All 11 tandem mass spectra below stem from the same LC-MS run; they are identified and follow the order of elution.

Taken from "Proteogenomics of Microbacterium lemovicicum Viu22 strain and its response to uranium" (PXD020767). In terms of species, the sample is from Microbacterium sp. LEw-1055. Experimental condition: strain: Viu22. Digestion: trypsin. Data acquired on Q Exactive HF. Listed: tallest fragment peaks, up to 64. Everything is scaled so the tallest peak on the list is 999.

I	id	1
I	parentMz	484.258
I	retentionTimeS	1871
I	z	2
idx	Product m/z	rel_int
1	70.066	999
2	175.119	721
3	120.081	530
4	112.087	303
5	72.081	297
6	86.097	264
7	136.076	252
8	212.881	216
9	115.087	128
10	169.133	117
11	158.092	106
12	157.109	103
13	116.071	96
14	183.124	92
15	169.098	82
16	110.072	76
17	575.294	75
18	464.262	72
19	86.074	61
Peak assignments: 112.087 (imm R-NH3) | 120.081 (imm F) | 157.109 (y1-H2O) | 158.092 (y1-NH3) | 175.119 (y1) | 464.262 (y4) | 575.294 (b5)
Likeliest peptide: RAFEAAFR (90%)
PTMs: none

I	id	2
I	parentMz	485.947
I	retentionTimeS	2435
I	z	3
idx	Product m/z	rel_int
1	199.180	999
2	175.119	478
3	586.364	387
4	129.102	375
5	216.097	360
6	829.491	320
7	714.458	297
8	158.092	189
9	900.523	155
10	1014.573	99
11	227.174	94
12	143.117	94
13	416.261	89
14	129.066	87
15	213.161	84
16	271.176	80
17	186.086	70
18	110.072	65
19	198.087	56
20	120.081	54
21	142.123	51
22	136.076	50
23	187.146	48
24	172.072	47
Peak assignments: 158.092 (y1-NH3) | 175.119 (y1) | 186.086 (int(NA)) | 198.087 (int(TN-H2O)) | 199.180 (a2) | 216.097 (int(TN)) | 227.174 (b2) | 271.176 (y2-NH3) | 416.261 (y3) | 586.364 (y5) | 714.458 (y6) | 829.491 (y7) | 900.523 (y8) | 1014.573 (y9)
Likeliest peptide: LLTNNADKVAQLR (99%)
PTMs: none

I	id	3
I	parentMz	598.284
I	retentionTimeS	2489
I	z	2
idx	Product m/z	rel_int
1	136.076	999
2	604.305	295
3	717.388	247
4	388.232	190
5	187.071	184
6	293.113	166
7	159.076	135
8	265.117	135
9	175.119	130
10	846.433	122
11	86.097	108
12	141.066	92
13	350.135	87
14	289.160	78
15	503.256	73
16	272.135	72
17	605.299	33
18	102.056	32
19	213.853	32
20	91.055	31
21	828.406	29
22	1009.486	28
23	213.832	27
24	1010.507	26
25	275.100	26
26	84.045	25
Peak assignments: 84.045 (imm E-H2O) | 86.097 (imm L/I) | 102.056 (imm E) | 136.076 (imm Y) | 159.076 (a2) | 175.119 (y1) | 187.071 (b2) | 265.117 (int(EY-CO)) | 272.135 (y2-NH3) | 275.100 (int(EY-H2O)) | 289.160 (y2) | 293.113 (int(EY)) | 350.135 (b3) | 388.232 (y3) | 503.256 (y4) | 604.305 (y5) | 717.388 (y6) | 846.433 (y7) | 1009.486 (y8)
Likeliest peptide: GEYEITDVNR (99%)
PTMs: none
Protein: Glucose-1-phosphate thymidylyltransferase (rfbA, A0AAD3X119)

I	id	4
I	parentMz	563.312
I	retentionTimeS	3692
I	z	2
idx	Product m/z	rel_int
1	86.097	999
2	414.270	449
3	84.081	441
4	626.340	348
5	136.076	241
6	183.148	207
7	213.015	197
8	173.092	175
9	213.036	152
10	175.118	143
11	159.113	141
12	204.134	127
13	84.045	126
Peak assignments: 84.045 (imm E-H2O) | 84.081 (imm K-NH3) | 86.097 (imm L/I) | 173.092 (a2) | 204.134 (y2) | 414.270 (y4) | 626.340 (y6)
Likeliest peptide: EASVIPDPIGK (90%)
PTMs: none
Protein: DUF1844 domain-containing protein (DC432_01690, A0A2T7WXF6)

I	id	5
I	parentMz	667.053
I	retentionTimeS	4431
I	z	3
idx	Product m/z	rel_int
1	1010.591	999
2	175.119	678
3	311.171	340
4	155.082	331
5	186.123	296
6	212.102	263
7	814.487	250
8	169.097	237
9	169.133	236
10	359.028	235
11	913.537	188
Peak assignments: 155.082 (int(PG)) | 169.097 (b2-NH3) | 175.119 (y1) | 186.123 (b2) | 212.102 (int(PGG)) | 311.171 (int(PGGV)) | 814.487 (y8) | 913.537 (y9) | 1010.591 (y10)
Likeliest peptide: GKPGGVLSGVHPVDLAAGVLR (90%)
PTMs: none

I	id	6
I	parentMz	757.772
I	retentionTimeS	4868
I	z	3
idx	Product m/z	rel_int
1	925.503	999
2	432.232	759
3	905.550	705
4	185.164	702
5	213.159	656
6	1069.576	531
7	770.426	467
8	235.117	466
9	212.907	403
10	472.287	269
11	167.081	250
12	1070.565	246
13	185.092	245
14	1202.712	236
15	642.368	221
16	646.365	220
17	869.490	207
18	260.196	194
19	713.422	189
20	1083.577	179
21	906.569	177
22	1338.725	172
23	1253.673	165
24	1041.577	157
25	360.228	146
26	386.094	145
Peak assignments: 260.196 (y2) | 432.232 (b3) | 642.368 (b5) | 646.365 (int(PHAINI)) | 770.426 (b6) | 869.490 (b7) | 905.550 (y8) | 1041.577 (a9) | 1069.576 (b9) | 1202.712 (y11)
Likeliest peptide: RFQPIQVAEPSLPHAINILK (90%)
PTMs: none
Probably co-isolated: LVFAGTPDAAVPSLR (2+, m/z 757.42): 213.159 (b2) | 360.228 (b3) | 472.287 (y4) | 713.422 (y7) | 925.503 (y9) | 1083.577 (y11)

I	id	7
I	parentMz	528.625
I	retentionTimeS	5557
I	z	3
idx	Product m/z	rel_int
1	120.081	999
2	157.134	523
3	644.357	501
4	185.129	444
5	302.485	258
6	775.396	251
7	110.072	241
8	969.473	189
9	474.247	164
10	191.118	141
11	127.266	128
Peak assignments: 110.072 (imm H) | 120.081 (imm F) | 157.134 (a2) | 185.129 (b2) | 474.247 (y4) | 644.357 (y6) | 775.396 (y7) | 969.473 (y9)
Likeliest peptide: IAFLGLGHMGLPMAR (90%)
PTMs: none

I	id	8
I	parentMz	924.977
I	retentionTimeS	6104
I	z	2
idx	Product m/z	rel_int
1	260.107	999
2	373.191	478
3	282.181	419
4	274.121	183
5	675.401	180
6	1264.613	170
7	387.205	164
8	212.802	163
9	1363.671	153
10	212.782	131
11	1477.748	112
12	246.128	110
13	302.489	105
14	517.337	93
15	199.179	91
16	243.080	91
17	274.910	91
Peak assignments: 246.128 (int(C[+57.0215]L-CO)) | 260.107 (b2) | 274.121 (int(C[+57.0215]L)) | 373.191 (b3) | 387.205 (y8-NH3²⁺) | 517.337 (y5) | 675.401 (y7) | 1264.613 (y12) | 1363.671 (y13)
Likeliest peptide: VC[+57.0215]LLVDDMIDTGGTIVK (90%)
PTMs: carbamidomethylation on C2

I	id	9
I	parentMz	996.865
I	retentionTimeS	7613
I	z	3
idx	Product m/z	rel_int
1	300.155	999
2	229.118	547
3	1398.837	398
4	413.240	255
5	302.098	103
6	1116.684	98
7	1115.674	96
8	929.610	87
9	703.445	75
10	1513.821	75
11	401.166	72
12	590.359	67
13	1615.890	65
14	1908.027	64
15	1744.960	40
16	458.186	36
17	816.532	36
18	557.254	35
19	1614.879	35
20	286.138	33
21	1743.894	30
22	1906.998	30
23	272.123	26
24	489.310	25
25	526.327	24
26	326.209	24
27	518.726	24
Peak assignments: 229.118 (b2) | 272.123 (int(GVD)) | 286.138 (int(VDA)) | 300.155 (b3) | 302.098 (int(DAD)) | 401.166 (int(VDAD)) | 413.240 (b4) | 489.310 (y4) | 526.327 (b5) | 590.359 (y5) | 703.445 (y6) | 816.532 (y7) | 929.610 (y8) | 1115.674 (y10) | 1116.684 (y10 iso1) | 1398.837 (y13) | 1614.879 (y15) | 1615.890 (y15 iso1) | 1906.998 (y17)
Likeliest peptide: DIALIGVDADVYETDPSVADLLLTSVRK (90%)
PTMs: none

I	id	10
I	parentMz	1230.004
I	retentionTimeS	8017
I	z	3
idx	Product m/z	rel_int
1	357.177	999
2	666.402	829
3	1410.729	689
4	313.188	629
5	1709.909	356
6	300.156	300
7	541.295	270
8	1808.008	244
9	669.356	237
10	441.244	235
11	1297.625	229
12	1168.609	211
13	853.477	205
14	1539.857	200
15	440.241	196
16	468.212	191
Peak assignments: 300.156 (int(DIA)) | 313.188 (b3) | 357.177 (int(LQD)) | 440.241 (y4) | 441.244 (b4) | 666.402 (y6) | 669.356 (b6) | 853.477 (b8) | 1168.609 (y11) | 1297.625 (y12) | 1410.729 (y13) | 1808.008 (y17)
Likeliest peptide: AQLQDIAILTGGQVITEEVGLKLENATTDLLGHAR (90%)
PTMs: none

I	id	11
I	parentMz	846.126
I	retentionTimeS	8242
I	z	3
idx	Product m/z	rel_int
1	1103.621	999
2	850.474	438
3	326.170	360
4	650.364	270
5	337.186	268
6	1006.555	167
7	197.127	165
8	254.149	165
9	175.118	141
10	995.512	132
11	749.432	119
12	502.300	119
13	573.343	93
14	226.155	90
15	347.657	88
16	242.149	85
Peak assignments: 175.118 (y1) | 197.127 (int(PV)) | 242.149 (b3) | 254.149 (int(PGV)) | 326.170 (int(PVE)) | 502.300 (b5) | 573.343 (b6) | 650.364 (y5) | 749.432 (y6) | 850.474 (y7) | 995.512 (b9) | 1006.555 (y9) | 1103.621 (y10)
Likeliest peptide: AGLFLAMQYPVEIPGVTVTNFLR (90%)
PTMs: none